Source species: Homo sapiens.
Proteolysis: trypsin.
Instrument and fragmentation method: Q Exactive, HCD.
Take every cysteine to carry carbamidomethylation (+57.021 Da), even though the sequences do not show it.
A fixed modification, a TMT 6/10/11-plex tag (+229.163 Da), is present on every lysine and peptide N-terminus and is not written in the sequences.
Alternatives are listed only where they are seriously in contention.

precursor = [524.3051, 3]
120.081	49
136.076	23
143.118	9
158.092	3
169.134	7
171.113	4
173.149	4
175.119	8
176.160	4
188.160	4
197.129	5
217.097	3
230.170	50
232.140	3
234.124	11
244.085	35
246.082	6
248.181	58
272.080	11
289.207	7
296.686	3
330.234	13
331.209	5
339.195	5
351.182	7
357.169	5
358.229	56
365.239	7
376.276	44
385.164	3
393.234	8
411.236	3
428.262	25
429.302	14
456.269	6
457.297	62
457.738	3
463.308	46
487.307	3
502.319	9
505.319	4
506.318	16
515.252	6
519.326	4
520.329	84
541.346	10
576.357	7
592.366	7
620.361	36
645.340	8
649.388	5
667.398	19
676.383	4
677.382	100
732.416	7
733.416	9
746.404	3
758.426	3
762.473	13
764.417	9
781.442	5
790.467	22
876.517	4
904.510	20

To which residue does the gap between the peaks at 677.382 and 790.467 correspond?
The gap is 113.085, which matches leucine or isoleucine (L/I), residue mass 113.084.

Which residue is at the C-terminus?
The residue is lysine (K).

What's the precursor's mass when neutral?
M = (m/z − 1.00728) × 3 = 1569.893 Da.

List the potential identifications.
QVYGLNFGSK
Posterior probability: 99%

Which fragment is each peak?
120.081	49 imm F
136.076	23 imm Y
143.118	9 internal GL-28
158.092	3 ?
169.134	7 ?
171.113	4 internal GL
173.149	4 ?
175.119	8 ?
176.160	4 ?
188.160	4 ?
197.129	5 ?
217.097	3 ?
230.170	50 intact tag
232.140	3 ?
234.124	11 ?
244.085	35 ?
246.082	6 ?
248.181	58 ?
272.080	11 ?
289.207	7 ?
296.686	3 ?
330.234	13 a1
331.209	5 ?
339.195	5 ?
351.182	7 ?
357.169	5 ?
358.229	56 b1
365.239	7 ?
376.276	44 y1
385.164	3 ?
393.234	8 ?
411.236	3 ?
428.262	25 ?
429.302	14 a2
456.269	6 ?
457.297	62 b2
457.738	3 ?
463.308	46 y2
487.307	3 ?
502.319	9 y3-18
505.319	4 ?
506.318	16 ?
515.252	6 ?
519.326	4 ?
520.329	84 y3
541.346	10 ?
576.357	7 ?
592.366	7 a3
620.361	36 b3
645.340	8 ?
649.388	5 y4-18
667.398	19 y4
676.383	4 ?
677.382	100 b4
732.416	7 ?
733.416	9 ?
746.404	3 ?
758.426	3 ?
762.473	13 a5
764.417	9 y5-17
781.442	5 y5
790.467	22 b5
876.517	4 y6-18
904.510	20 b6